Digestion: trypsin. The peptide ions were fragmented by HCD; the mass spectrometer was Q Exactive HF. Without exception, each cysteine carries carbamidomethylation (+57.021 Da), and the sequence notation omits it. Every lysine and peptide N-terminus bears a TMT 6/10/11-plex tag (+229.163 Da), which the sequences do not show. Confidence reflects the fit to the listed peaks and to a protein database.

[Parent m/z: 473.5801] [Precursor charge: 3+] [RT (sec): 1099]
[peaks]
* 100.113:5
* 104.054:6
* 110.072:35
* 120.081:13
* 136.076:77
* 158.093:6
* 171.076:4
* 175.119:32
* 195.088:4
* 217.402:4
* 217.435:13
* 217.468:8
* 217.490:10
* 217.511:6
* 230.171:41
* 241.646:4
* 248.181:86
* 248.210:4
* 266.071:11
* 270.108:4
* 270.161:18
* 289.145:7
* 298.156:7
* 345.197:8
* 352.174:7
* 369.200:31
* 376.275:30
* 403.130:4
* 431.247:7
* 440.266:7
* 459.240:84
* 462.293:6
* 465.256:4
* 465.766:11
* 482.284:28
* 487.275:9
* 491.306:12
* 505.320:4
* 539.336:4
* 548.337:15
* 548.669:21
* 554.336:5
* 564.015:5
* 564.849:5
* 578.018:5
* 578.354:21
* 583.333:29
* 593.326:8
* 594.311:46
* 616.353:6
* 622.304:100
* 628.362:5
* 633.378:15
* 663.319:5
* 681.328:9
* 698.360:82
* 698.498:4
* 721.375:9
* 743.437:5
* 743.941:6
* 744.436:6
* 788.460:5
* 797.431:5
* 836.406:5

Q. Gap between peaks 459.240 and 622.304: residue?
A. For a gap of 163.064, the match is tyrosine (Y), with residue mass 163.063.

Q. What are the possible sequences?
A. DNYVN(+0.98)TIGHR
P(correct): 0.99

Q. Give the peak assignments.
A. {"y1+": 175.119, "y3+": 369.200, "y4+": 482.284, "y4++": 241.646, "y5+": 583.333, "y6+": 698.360, "y7+": 797.431, "b1+": 345.197, "b2+": 459.240, "b3+": 622.304, "b4+": 721.375, "b5+": 836.406, "y1-NH3+": 158.093, "y3-NH3+": 352.174, "y4-NH3+": 465.256, "y6-NH3+": 681.328, "a2+": 431.247, "a3+": 594.311, "int GH": 195.088, "imm H": 110.072, "imm Y": 136.076, "whole tag": 230.171}

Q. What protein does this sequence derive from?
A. Enoyl-CoA delta isomerase 1, mitochondrial (Eci1, P23965), residues 178 to 187.

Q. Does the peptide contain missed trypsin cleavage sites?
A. No, none.

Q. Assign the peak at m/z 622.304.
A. The identity of the m/z 622.304 peak is b3+: the first 3 residues (DNY), charge 1+.